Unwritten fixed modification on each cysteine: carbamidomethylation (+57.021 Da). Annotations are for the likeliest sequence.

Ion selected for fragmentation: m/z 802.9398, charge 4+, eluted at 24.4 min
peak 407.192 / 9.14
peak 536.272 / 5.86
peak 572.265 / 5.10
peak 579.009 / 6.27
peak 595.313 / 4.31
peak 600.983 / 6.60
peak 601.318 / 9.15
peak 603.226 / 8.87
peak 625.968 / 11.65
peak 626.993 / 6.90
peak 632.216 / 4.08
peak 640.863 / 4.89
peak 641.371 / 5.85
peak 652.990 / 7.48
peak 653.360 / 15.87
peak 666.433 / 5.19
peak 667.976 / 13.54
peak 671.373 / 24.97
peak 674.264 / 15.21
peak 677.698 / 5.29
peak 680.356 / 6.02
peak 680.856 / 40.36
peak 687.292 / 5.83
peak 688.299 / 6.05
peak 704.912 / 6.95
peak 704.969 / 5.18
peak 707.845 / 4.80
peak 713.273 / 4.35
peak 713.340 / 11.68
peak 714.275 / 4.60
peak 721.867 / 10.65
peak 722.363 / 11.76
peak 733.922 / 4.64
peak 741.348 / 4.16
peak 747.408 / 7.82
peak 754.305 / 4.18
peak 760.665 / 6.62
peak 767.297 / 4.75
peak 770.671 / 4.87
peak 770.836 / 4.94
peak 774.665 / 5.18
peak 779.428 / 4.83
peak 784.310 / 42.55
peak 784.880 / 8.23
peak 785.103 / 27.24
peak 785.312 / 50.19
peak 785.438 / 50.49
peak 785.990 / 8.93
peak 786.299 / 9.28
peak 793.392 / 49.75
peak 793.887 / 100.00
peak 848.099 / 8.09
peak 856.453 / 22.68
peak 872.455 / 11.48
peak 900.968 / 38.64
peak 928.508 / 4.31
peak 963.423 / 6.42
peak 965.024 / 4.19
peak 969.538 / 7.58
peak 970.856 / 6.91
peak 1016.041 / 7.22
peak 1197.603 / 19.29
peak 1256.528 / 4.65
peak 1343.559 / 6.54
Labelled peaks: 872.455 y17++ | 900.968 y18++ +G | 600.983 y18+++ | 965.024 y19++ +K | 747.408 y22+++ +PIT | 785.103 y23+++ +L | 970.856 y29+++ | 856.453 b9 | 969.538 b10 +L | 640.863 b13++ +PIT | 704.912 b14++ +K | 653.360 b7-NH3 | 601.318 y18+++ isotope | 785.438 y23+++ isotope
Shortlist: {"GLKGAKDADLPITKGPQTTGENGKGGSVRSRL": "tentative"}

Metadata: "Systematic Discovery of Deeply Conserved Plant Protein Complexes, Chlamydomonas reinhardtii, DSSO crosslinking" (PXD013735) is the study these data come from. Source species: Chlamydomonas reinhardtii. Protein digestion was performed with chymotrypsin. Spectra from Orbitrap Fusion Lumos, fragmentation method CID.